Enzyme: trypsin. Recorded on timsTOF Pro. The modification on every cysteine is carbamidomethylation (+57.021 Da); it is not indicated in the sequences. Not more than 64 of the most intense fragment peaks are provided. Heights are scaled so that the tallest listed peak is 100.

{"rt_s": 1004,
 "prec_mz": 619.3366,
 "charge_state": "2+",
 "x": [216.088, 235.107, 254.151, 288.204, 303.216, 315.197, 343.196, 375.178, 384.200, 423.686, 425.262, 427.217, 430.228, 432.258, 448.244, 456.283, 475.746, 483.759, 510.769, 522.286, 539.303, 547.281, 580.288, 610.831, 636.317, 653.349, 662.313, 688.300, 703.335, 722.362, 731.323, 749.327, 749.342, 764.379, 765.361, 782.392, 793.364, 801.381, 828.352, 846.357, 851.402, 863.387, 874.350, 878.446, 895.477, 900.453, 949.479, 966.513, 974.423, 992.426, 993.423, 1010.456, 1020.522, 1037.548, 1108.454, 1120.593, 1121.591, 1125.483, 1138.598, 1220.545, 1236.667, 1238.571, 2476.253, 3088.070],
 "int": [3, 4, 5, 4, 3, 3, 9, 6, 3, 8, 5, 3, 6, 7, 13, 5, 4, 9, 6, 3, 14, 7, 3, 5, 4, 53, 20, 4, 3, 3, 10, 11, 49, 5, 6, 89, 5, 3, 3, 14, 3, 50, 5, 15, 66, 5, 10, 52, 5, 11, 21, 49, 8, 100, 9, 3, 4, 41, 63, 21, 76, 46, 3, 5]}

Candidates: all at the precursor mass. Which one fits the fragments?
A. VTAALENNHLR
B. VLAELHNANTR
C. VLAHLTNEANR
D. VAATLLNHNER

A = VTAALENNHLR. The counts of b and y ions that match are 13 for A, 1 for B, 1 for C and 6 for D.

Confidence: confident
Peak labels:
b_3-H2O 254.151
y_2 288.204
b_4 343.196
y_3 425.262
y_7^2+ 448.244
b_5 456.283
y_8^2+ 483.759
y_9-NH3^2+ 510.769
y_4 539.303
y_5-NH3 636.317
y_5 653.349
y_6-H2O 764.379
y_6-NH3 765.361
y_6 782.392
y_7-NH3 878.446
y_7 895.477
y_8-NH3 949.479
y_8 966.513
y_9-NH3 1020.522
y_9 1037.548
y_10-H2O 1120.593
y_10-H2O M+1 1121.591
y_10 1138.598